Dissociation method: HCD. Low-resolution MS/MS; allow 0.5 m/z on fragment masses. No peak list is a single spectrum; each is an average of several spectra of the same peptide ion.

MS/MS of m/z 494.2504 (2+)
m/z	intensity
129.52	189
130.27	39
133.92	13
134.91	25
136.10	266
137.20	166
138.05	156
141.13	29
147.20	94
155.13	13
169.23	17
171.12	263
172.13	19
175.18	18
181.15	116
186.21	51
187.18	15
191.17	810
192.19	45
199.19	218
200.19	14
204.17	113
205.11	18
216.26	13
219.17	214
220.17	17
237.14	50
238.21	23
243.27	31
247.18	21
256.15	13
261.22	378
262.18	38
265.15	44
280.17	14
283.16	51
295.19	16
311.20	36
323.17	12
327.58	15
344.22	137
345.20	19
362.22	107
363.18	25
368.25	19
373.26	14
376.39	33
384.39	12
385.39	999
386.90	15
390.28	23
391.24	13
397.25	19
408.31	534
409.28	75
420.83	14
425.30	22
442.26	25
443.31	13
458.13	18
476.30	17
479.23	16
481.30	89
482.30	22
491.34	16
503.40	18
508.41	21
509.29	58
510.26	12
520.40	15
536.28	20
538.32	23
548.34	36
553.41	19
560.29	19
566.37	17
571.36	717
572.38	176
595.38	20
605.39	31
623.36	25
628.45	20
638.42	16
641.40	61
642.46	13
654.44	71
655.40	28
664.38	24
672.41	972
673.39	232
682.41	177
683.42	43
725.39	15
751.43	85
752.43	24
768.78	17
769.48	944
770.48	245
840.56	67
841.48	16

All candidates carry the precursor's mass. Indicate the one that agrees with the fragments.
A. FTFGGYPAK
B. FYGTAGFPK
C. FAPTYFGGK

C (FAPTYFGGK). Matching b and y ions: 7 for A, 7 for B and 11 for C.

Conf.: high
Ion assignments: y1 +K (147.20); y2 +G (204.17); y3 +G (261.22); y4 +F (408.31); y5 +Y (571.36); y6 +T (672.41); y7 +P (769.48); y7²⁺ (385.39); y8 +A (840.56); b2 +FA (219.17); y2-H2O (186.21); y3-H2O (243.27); y4-H2O (390.28); y6-H2O (654.44); y7-H2O (751.43); a2 (191.17); imm(Y) (136.10); y4 isotope (409.28); y5 isotope (572.38); y6 isotope (673.39); y7 isotope (770.48)